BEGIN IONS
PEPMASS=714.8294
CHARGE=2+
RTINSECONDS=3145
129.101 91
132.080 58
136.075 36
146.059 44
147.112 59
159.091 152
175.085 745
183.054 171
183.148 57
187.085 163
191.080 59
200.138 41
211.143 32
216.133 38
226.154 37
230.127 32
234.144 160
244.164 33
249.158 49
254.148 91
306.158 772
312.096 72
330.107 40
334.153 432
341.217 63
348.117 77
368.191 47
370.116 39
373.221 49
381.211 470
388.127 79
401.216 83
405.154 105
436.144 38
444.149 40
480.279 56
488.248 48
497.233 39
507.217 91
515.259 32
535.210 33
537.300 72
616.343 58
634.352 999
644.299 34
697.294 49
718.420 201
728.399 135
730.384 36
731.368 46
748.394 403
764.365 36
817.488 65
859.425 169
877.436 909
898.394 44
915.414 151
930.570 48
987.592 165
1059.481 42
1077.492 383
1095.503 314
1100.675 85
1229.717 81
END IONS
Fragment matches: 147.11: y1, 234.14: y2, 381.21: y3, 480.28: y4, 537.30: y5, 634.35: y6, 748.39: y7, 877.44: y8, 1095.50: y9, 334.15: b2, 129.10: y1-H2O, 216.13: y2-H2O, 616.34: y6-H2O, 730.38: y7-H2O, 731.37: y7-NH3, 859.43: y8-H2O, 1077.49: y9-H2O, 306.16: a2, 254.15: internal-PGV, 330.11: internal-W(+31.99)E-H2O, 348.12: internal-W(+31.99)E, 368.19: internal-NPGV, 401.22: internal-PGVF, 405.15: internal-WW(+31.99), 488.25: internal-PGVFS, 159.09: W immonium
Best hit: FWW(+31.99)ENPGVFSK
Probability: 0.90
Other contenders: none
Mods: dioxidation on W3; Calculated mass: 1427.6510 Da; Error: -4.7 ppm; Explained intensity: 65%; Bonds covered: 9 of 10; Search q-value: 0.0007; Order not shown by the fragments: F1-W2

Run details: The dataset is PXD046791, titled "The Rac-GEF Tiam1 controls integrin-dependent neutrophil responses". The origin of the sample is Mus musculus. The protein sample was treated with trypsin for digestion. Instrument used: Orbitrap Fusion Lumos. Fragmentation used: HCD.